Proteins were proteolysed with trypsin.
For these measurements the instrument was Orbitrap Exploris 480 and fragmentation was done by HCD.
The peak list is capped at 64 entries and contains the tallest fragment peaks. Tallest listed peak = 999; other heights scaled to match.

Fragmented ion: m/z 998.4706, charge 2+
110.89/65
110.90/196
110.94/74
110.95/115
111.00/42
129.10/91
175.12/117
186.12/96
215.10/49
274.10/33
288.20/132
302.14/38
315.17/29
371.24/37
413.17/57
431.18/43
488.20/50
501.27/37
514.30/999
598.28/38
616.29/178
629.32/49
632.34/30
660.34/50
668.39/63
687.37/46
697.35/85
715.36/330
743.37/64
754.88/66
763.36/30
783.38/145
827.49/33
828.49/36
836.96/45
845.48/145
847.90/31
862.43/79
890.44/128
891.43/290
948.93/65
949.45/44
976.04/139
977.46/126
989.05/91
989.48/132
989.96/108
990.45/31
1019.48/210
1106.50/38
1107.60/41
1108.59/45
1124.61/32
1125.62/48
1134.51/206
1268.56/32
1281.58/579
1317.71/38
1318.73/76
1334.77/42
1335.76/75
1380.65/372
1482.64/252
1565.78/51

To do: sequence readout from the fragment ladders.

Neutral precursor mass: 1994.927 Da, from m/z 998.4706 at charge 2+.

y ions read from the C-terminal end; the starting point is water plus a proton (19.018):
y1 175.12: +156.10 = R
y2 288.20: +113.08 = L/I
y4 514.30: +226.10 = a gap that may be E + P (this step gives no order)
y5 629.32: +115.02 = D
y6 743.37: +114.05 = N
y7 890.44: +147.07 = F
y8 1019.48: +129.04 = E
y9 1134.51: +115.03 = D
y10 1281.58: +147.07 = F
y11 1380.65: +99.07 = V
Spacing between the final y ion and MH+: 615.28 = a gap, not read here

With a proton (1.007) as the starting point, the b ladder from the N-terminus reads:
b2 215.10: +214.09 = a gap that may be D + V (this step gives no order)
b3 302.14: +87.04 = S
b4 431.18: +129.04 = E
b5 488.20: +57.02 = G
b6 616.29: +128.09 = K
b7 715.36: +99.07 = V
b8 862.43: +147.07 = F
b9 977.46: +115.03 = D
b10 1106.50: +129.04 = E
b ion 1482.64: +376.14 = a gap, not read here

The steps fix [214.09]SEGKVFDEFND[226.10]LR, where a mass stands for residues that they leave open. L = Leu or Ile.

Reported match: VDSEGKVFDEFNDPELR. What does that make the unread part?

The gap of 214.09 is VD, calculated 214.095.
The gap of 226.10 is PE, calculated 226.095.
The whole peptide comes to 1994.922 Da, against 1994.927 measured.

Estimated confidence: 0.99
Labelled peaks: 175.12 y1, 186.12 internal GK, 215.10 b2, 274.10 internal SEG, 288.20 y2, 302.14 b3, 315.17 internal EGK, 413.17 b4-H2O, 431.18 b4, 488.20 b5, 514.30 y4, 598.28 b6-H2O, 616.29 b6, 629.32 y5, 687.37 a7, 697.35 b7-H2O, 715.36 b7, 743.37 y6, 754.88 y12++, 783.38 y13++, 847.90 y14++, 862.43 b8, 890.44 y7, 891.43 y15++, 948.93 y16++, 977.46 b9, 989.96 p-NH3++, 1019.48 y8, 1106.50 b10, 1134.51 y9, 1281.58 y10, 1380.65 y11, 1482.64 b13